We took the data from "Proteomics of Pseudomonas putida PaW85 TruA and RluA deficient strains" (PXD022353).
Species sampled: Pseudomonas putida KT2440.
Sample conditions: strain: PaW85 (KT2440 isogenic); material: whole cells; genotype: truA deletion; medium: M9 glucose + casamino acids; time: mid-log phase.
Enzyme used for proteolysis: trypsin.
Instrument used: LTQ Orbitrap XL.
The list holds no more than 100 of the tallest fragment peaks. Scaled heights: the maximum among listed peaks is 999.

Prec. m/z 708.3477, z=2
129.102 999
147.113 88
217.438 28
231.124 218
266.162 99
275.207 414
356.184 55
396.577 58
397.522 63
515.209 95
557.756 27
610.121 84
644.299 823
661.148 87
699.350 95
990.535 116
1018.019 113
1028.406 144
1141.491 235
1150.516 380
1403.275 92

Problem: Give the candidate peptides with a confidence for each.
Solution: KHC[Carbamidomethyl]DC[Carbamidomethyl]GAQAIKK 90%

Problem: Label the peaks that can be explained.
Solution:
y1-H2O: 129.102
y1: 147.113
b2: 266.162
y2: 275.207
y11(2+): 644.299
parent-H2O(2+): 699.350
b9: 1028.406
b10: 1141.491
y10: 1150.516

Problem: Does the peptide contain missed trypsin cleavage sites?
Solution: 2 missed: after K1 and K11.

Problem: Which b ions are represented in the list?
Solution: b2, b9 and b10.

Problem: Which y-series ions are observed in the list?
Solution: y1, y2, y10 and y11.